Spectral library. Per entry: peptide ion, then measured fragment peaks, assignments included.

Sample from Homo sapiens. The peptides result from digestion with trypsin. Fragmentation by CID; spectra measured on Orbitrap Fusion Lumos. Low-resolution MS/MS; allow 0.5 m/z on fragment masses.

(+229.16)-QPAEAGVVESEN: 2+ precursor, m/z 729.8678
349.19 11% <y3>
350.25 3% <y3 M+1>
358.30 20% <b1>
359.28 6% <b1 M+1>
427.29 7% <a2>
428.30 4%
442.18 13%
460.24 4% <y4-H2O>
478.30 15% <y4>
479.28 8%
491.73 31%
526.41 8% <b3>
527.42 6%
556.28 70%
577.36 32% <y5>
578.34 22%
590.84 25%
599.80 9%
655.42 100% <b4>
656.49 15% <b4 M+1>
664.41 11%
698.47 20% <a5>
706.51 6%
708.91 5%
712.48 9%
721.48 14%
784.53 3%
804.50 7% <y8>
805.46 11%
882.64 40% <b7>
883.58 60%
933.55 5% <y9>
934.56 6%
981.69 18% <b8>
982.69 46%
1101.59 7% <y11>
1102.64 22%
1110.69 12% <b9>
1111.75 40%
1198.72 10%
Probability correct: 99%